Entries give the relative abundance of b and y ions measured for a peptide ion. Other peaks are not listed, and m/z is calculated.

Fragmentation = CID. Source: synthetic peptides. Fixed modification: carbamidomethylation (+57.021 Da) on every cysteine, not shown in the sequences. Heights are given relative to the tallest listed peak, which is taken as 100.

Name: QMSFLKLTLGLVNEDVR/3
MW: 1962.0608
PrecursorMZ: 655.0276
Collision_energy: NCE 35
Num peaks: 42
260.106 3 b2
274.187 13 y2
316.654 2 y5²⁺
347.138 1 b3
366.188 8 y6²⁺
368.197 1 b6²⁺
389.214 8 y3
422.730 7 y7²⁺
424.739 6 b7²⁺
451.241 6 y8²⁺
475.262 2 b8²⁺
494.207 3 b4
507.783 8 y9²⁺
518.257 20 y4
531.804 1 b9²⁺
558.306 4 y10²⁺
560.315 9 b10²⁺
607.291 4 b5
614.848 19 y11²⁺
616.857 12 b11²⁺
632.300 100 y5
666.391 6 b12²⁺
678.896 5 y12²⁺
723.413 5 b13²⁺
731.368 50 y6
735.386 8 b6
787.934 12 b14²⁺
808.972 8 y14²⁺
844.452 28 y7
845.448 12 b15²⁺
848.470 9 b7
852.488 54 y15²⁺
894.982 3 b16²⁺
901.474 29 y8
918.008 4 y16²⁺
949.518 2 b8
1014.558 5 y9
1062.602 2 b9
1115.605 3 y10
1119.623 3 b10
1228.690 1 y11
1232.707 2 b11

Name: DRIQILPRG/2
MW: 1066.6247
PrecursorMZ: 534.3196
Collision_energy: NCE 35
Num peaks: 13
272.135 4 b2
313.685 1 b5²⁺
329.193 6 y3
385.219 2 b3
442.277 10 y4
476.806 100 y8²⁺
496.804 17 b8²⁺
513.278 5 b4
555.361 7 y5
626.362 5 b5
683.420 8 y6
739.446 16 b6
796.504 10 y7

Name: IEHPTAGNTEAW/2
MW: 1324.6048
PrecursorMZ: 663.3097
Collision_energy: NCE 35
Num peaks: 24
205.097 23 y1
243.134 2 b2
276.134 31 y2
380.193 9 b3
405.177 2 y3
461.225 13 b9²⁺
477.246 3 b4
506.225 6 y4
525.746 15 b10²⁺
561.265 76 b11²⁺
578.293 8 b5
606.768 2 y11²⁺
620.267 4 y5
649.330 10 b6
677.289 2 y6
706.352 3 b7
748.326 5 y7
820.395 14 b8
849.374 1 y8
921.442 11 b9
946.427 10 y9
1050.485 60 b10
1083.485 3 y10
1121.522 100 b11

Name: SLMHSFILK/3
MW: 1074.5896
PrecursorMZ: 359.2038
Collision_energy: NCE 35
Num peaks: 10
130.602 3 y2²⁺
147.113 7 y1
201.123 14 b2
260.197 3 y2
352.165 1 b6²⁺
372.724 2 y6²⁺
373.281 3 y3
438.244 100 y7²⁺
494.786 7 y8²⁺
607.381 2 y5

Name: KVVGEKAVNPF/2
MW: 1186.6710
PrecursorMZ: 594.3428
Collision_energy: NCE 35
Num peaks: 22
228.171 5 b2
263.139 63 y2
327.239 6 b3
356.721 1 b7²⁺
377.182 11 y3
384.261 2 b4
463.277 5 b9²⁺
476.250 2 y4
480.761 3 y9²⁺
511.803 17 b10²⁺
513.303 8 b5
530.295 4 y10²⁺
547.287 3 y5
641.398 7 b6
675.382 8 y6
712.435 4 b7
804.425 3 y7
811.504 32 b8
861.446 24 y8
925.547 100 b9
960.515 46 y9
1059.583 24 y10

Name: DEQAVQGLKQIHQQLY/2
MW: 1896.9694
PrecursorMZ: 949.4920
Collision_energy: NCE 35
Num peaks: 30
373.135 9 b3
423.224 2 y3
444.173 27 b4
543.241 20 b5
551.282 5 y4
671.299 10 b6
674.354 9 b12²⁺
678.375 3 y11²⁺
688.341 39 y5
728.321 15 b7
738.384 25 b13²⁺
763.428 13 y13²⁺
801.425 14 y6
802.413 100 b14²⁺
827.457 11 y14²⁺
841.405 29 b8
858.955 94 b15²⁺
891.979 26 y15²⁺
929.484 14 y7
969.500 1 b9
1057.579 28 y8
1097.559 12 b10
1170.663 5 y9
1210.643 44 b11
1227.684 37 y10
1347.702 44 b12
1355.743 12 y11
1454.811 6 y12
1475.760 19 b13
1525.849 3 y13

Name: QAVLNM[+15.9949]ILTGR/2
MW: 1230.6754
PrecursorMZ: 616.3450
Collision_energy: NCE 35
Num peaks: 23
175.119 2 y1
200.103 8 b2
232.140 35 y2
299.171 29 b3
333.188 100 y3
410.721 7 y7²⁺
412.255 9 b4
446.272 74 y4
467.263 45 y8²⁺
516.797 31 y9²⁺
526.298 4 b5
552.316 6 y10²⁺
559.356 43 y5
673.334 4 b6
706.392 40 y6
786.418 11 b7
820.435 99 y7
899.502 21 b8
933.519 75 y8
1000.550 10 b9
1032.587 35 y9
1057.571 5 b10
1103.624 4 y10